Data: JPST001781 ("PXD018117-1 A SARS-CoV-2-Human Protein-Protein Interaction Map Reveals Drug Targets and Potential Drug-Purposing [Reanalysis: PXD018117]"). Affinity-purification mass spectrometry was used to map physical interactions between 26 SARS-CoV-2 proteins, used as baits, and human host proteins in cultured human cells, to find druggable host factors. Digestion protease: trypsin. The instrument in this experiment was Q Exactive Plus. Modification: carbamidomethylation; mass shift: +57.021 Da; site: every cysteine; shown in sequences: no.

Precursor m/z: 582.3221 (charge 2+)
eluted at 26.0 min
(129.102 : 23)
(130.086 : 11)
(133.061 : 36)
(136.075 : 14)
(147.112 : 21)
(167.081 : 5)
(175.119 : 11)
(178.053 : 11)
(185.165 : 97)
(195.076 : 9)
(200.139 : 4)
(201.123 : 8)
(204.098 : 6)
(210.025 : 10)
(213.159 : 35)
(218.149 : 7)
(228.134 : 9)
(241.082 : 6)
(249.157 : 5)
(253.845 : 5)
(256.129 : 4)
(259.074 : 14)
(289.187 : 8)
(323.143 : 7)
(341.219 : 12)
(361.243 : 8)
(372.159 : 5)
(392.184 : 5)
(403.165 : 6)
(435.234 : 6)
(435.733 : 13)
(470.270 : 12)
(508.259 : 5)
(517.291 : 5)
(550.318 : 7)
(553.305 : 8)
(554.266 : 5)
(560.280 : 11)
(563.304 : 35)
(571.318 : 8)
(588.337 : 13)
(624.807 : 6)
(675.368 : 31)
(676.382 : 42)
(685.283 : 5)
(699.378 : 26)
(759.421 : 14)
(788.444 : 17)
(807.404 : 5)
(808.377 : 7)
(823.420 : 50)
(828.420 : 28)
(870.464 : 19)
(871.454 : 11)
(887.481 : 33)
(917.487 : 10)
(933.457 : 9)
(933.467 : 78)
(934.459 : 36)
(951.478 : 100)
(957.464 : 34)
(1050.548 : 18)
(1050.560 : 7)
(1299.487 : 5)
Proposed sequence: IVQM[Oxidation]LSDTLK (99%)
Modified residues: oxidation on M4; Chemical formula: C50H90N12O17S; Calculated monoisotopic mass: 1162.6268 Da; Intensity explained: 57%; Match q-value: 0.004; Precursor neutral mass: 1162.630 Da; Order taken from the database: S6-D7, T8-L9
Assignments:
(129.102 : 23) <y1-18>
(130.086 : 11) <y1-17>
(133.061 : 36) <unassigned>
(136.075 : 14) <unassigned>
(147.112 : 21) <y1>
(167.081 : 5) <unassigned>
(175.119 : 11) <unassigned>
(178.053 : 11) <unassigned>
(185.165 : 97) <a2>
(195.076 : 9) <unassigned>
(200.139 : 4) <internal VQ-28>
(201.123 : 8) <internal LS>
(204.098 : 6) <unassigned>
(210.025 : 10) <unassigned>
(213.159 : 35) <b2>
(218.149 : 7) <unassigned>
(228.134 : 9) <internal VQ>
(241.082 : 6) <unassigned>
(249.157 : 5) <unassigned>
(253.845 : 5) <unassigned>
(256.129 : 4) <unassigned>
(259.074 : 14) <unassigned>
(289.187 : 8) <unassigned>
(323.143 : 7) <unassigned>
(341.219 : 12) <b3>
(361.243 : 8) <y3>
(372.159 : 5) <unassigned>
(392.184 : 5) <unassigned>
(403.165 : 6) <unassigned>
(435.234 : 6) <unassigned>
(435.733 : 13) <unassigned>
(470.270 : 12) <unassigned>
(508.259 : 5) <unassigned>
(517.291 : 5) <unassigned>
(550.318 : 7) <prec-64(2+)>
(553.305 : 8) <unassigned>
(554.266 : 5) <unassigned>
(560.280 : 11) <unassigned>
(563.304 : 35) <y5>
(571.318 : 8) <unassigned>
(588.337 : 13) <unassigned>
(624.807 : 6) <unassigned>
(675.368 : 31) <unassigned>
(676.382 : 42) <y6>
(685.283 : 5) <unassigned>
(699.378 : 26) <unassigned>
(759.421 : 14) <y7-64>
(788.444 : 17) <unassigned>
(807.404 : 5) <unassigned>
(808.377 : 7) <unassigned>
(823.420 : 50) <y7>
(828.420 : 28) <unassigned>
(870.464 : 19) <unassigned>
(871.454 : 11) <unassigned>
(887.481 : 33) <y8-64>
(917.487 : 10) <unassigned>
(933.457 : 9) <unassigned>
(933.467 : 78) <y8-18>
(934.459 : 36) <y8-17>
(951.478 : 100) <y8>
(957.464 : 34) <unassigned>
(1050.548 : 18) <y9>
(1050.560 : 7) <unassigned>
(1299.487 : 5) <unassigned>